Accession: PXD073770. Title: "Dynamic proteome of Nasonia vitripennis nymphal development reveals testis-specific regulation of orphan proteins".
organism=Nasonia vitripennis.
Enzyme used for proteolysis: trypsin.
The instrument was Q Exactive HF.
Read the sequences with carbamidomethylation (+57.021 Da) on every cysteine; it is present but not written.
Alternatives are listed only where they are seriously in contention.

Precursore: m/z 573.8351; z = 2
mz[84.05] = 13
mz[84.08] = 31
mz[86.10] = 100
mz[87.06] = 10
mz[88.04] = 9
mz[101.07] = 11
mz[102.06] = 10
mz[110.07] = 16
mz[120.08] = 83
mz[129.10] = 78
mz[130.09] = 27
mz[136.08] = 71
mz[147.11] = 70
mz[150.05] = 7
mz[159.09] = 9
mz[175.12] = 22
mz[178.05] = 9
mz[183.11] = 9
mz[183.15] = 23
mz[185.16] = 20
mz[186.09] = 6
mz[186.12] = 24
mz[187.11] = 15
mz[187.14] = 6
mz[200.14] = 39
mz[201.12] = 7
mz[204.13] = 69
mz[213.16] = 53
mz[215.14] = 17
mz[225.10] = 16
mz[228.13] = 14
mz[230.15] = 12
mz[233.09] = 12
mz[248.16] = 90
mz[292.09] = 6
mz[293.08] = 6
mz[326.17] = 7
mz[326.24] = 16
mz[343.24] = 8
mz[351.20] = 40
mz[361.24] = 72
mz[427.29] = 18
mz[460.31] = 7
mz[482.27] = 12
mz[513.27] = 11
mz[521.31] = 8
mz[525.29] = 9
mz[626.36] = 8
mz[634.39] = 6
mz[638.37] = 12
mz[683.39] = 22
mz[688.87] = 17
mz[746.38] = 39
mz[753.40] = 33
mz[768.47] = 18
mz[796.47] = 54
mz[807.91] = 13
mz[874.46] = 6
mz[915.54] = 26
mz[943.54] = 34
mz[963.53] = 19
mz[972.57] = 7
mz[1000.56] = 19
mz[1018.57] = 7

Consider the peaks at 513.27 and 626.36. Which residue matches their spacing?
The gap is 113.09, which matches leucine or isoleucine (L/I), residue mass 113.08.

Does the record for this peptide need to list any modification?
The answer is no.

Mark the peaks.
147.11 is y1 +K, 204.13 is y2 +G, 351.20 is y3 +F, 521.31 is y5 +GL, 634.39 is y6 +I, 513.27 is b5, 626.36 is b6 +I, 683.39 is b7 +G, 796.47 is b8 +L, 943.54 is b9 +F, 1000.56 is b10 +G, 129.10 is y1-H2O, 130.09 is y1-NH3, 186.12 is y2-H2O, 187.11 is y2-NH3, 101.07 is a2, 768.47 is a8, 915.54 is a9, 972.57 is a10, 84.05 is imm E-H2O, 84.08 is imm K-NH3, 86.10 is imm L/I, 102.06 is imm E, 120.08 is imm F

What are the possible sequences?
AGRVEIGLFGK, probability 99%

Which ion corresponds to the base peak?
m/z 86.10: imm L/I, the immonium ion of leucine or isoleucine.

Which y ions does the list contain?
y1, y2, y3, y5 and y6.

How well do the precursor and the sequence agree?
The error is 0.0 ppm, given a calculated m/z of 573.8351.